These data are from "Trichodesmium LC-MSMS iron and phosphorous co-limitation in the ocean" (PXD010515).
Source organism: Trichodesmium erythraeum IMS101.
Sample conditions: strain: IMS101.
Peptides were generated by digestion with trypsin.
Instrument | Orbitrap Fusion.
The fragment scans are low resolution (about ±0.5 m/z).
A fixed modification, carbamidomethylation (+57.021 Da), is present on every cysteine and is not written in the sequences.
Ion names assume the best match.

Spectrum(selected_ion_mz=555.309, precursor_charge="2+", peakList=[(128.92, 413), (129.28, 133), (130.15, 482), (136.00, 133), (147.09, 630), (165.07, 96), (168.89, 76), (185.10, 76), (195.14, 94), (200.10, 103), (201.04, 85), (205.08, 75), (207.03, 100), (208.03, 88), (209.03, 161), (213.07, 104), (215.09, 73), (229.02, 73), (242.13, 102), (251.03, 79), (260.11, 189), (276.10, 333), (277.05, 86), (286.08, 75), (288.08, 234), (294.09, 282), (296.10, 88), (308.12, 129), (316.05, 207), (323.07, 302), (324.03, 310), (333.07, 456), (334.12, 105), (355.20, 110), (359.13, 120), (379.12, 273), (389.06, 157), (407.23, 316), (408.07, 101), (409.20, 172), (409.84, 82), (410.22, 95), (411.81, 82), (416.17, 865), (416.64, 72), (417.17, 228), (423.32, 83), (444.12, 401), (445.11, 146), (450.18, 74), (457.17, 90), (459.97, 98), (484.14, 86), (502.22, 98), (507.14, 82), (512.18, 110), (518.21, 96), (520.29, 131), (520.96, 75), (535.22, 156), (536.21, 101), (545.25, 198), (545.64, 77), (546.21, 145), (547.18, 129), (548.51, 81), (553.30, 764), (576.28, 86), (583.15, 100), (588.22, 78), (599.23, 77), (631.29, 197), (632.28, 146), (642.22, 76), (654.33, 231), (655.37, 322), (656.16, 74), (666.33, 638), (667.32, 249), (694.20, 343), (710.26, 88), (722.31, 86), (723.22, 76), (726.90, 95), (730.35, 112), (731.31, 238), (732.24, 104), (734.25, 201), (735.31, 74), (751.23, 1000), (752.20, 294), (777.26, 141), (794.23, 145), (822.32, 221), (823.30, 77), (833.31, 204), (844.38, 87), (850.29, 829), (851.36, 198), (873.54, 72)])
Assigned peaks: 128.92 y1-H2O, 147.09 y1, 168.89 b2, 242.13 y2-H2O, 260.11 y2, 288.08 a3, 316.05 b3, 359.13 y3, 416.17 y4, 444.12 b4, 445.11 b4 iso1, 553.30 y5, 666.33 y6, 667.32 y6 iso1, 694.20 b6, 734.25 b7-NH3, 735.31 b7-NH3 iso1, 751.23 b7, 752.20 b7 iso1, 833.31 b8-NH3, 850.29 b8, 851.36 b8 iso1
Proposed sequence: [Gln->pyro-Glu]-QGFQLHGVLK
Certainty: 0.99
Molecular formula: C52H80N14O13 | Monoisotopic mass: 1108.6029 Da | Share of listed intensity explained: 43% | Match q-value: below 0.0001 | Protein: Sulfite reductase [ferredoxin] (Tery_3544, Q10YP3) | Location: 112-121 | Organism: Trichodesmium erythraeum | Measured neutral mass: 1108.603 Da | Residues the ladder does not order: Q1-G2